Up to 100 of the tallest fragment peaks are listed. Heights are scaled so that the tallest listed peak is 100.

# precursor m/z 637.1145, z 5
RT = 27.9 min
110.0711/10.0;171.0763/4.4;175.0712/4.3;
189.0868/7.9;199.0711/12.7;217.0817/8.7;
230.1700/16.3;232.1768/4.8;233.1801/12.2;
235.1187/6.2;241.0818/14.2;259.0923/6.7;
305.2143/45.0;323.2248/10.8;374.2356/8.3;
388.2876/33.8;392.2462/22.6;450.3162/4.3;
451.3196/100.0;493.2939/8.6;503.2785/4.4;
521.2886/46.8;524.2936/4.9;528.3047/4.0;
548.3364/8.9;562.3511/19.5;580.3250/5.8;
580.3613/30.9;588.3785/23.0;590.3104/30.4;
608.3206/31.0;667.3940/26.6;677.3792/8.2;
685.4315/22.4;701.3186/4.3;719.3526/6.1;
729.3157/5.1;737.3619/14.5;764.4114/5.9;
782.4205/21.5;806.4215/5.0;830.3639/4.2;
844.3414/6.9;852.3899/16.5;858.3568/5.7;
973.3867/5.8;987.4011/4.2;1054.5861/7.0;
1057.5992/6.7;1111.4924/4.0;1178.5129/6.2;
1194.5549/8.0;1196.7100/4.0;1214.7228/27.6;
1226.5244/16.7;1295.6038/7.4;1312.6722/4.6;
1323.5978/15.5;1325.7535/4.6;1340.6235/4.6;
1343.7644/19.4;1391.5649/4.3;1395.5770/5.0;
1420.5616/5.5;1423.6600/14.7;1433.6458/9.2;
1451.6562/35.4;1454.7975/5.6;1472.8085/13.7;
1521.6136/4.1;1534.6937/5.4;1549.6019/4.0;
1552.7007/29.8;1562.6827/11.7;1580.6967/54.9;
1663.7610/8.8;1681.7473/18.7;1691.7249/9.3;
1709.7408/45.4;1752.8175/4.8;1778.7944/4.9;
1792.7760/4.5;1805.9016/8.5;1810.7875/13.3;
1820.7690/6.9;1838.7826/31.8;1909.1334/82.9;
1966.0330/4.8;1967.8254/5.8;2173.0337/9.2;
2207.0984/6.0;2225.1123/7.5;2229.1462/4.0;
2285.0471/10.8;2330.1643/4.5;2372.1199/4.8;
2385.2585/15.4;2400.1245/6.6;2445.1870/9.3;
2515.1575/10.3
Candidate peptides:
  [+304.2071]-SESEDGEREQEEEEK[+304.2071]DSEK[+304.2071] (confidence 0.99)
Elemental formula: C111[13C]21H212N28[15N]6O55 | Calculated mass: 3180.5364 Da | Precursor error: -0.1 ppm | Backbone bonds with an ion: 16 of 18
Peak assignments:
189.09 → int(ES-CO)
199.07 → int(ES-H2O)
217.08 → int(ES)
241.08 → int(EE-H2O)
259.09 → int(EE)
305.21 → tag ion
392.25 → b1
451.32 → y1
493.29 → a2
503.28 → b2-H2O
521.29 → b2
548.34 → int(K[+304.2071]D)
562.35 → y2-H2O
580.33 → a3
580.36 → y2
590.31 → b3-H2O
608.32 → b3
667.39 → y3
677.38 → int(EK[+304.2071]D)
719.35 → b4-H2O
737.36 → b4
764.41 → y4-H2O
782.42 → y4
806.42 → int(EEK[+304.2071]D)
852.39 → b5
1194.55 → b8
1196.71 → y5-H2O
1214.72 → y5
1295.60 → a9
1323.60 → b9
1325.75 → y6-H2O
1343.76 → y6
1423.66 → a10
1433.65 → b10-H2O
1451.66 → b10
1454.80 → y7-H2O
1472.81 → y7
1552.70 → a11
1562.68 → b11-H2O
1580.70 → b11
1681.75 → a12
1691.72 → b12-H2O
1709.74 → b12
1810.79 → a13
1820.77 → b13-H2O
1838.78 → b13
1967.83 → b14
2330.16 → y14
2372.12 → a15
2400.12 → b15
2445.19 → y15
2515.16 → b16

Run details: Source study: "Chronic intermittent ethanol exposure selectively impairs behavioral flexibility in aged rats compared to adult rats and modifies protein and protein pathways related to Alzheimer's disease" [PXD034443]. Sample source (organism): Rattus norvegicus. The sample: material: hippocampus; time: aged (70 weeks old at start); tmt mix: ethanol gavage and water gavage rats; fraction: 24. Cleavage enzyme: trypsin. Instrument for these spectra: Q Exactive HF.